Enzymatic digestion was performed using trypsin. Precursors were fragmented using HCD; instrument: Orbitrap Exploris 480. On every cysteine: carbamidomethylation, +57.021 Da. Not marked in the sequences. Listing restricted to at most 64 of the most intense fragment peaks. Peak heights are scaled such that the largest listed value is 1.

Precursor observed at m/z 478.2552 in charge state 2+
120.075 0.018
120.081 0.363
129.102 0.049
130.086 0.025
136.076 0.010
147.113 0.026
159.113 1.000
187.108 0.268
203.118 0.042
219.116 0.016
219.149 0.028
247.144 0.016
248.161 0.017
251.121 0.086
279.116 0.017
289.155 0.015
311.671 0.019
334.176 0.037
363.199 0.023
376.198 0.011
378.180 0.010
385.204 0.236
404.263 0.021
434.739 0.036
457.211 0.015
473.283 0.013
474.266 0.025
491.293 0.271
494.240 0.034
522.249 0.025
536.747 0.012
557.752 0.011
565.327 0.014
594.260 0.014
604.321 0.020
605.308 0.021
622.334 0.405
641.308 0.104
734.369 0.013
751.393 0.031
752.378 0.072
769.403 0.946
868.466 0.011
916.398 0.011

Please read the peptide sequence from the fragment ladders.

The 2+ precursor ion, m/z 478.2552, has neutral mass 954.496 Da.

y fragments, read from the C-terminus, starting with one water and one proton (19.018):
y1 147.113: +128.095 = K
y2 248.161: +101.048 = T
y3 404.263: +156.102 = R
y4 491.293: +87.030 = S
y5 622.334: +131.041 = M
y6 769.403: +147.069 = F
y7 868.466: +99.063 = V
The last y ion falls 87.04 short of MH+, which corresponds to S

b ions: N-terminus first, starting mass one proton (1.007):
b2 187.108: +186.101 = a gap consistent with S + V
b3 334.176: +147.068 = F

The spectrum is assigned to SVFMSRTK, calculated mass 954.496 Da.

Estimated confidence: 99%
Ion assignments: a2+ = 159.113; y6+ = 769.403; y5+ = 622.334; imm F = 120.081; y4+ = 491.293; b2+ = 187.108; y6++ = 385.204; int(FM-CO) = 251.121; y6-NH3+ = 752.378; y1-H2O+ = 129.102; b3+ = 334.176; y7++ = 434.739; y6-H2O+ = 751.393; int(VF-CO) = 219.149; y1+ = 147.113; int(FMSR) = 522.249; y4-NH3+ = 474.266; y1-NH3+ = 130.086; y5-NH3+ = 605.308; y3+ = 404.263; y5-H2O+ = 604.321; y5++ = 311.671; int(FM) = 279.116; y2+ = 248.161; int(VF) = 247.144; y4-H2O+ = 473.283; y6-H2O++ = 376.198; y7+ = 868.466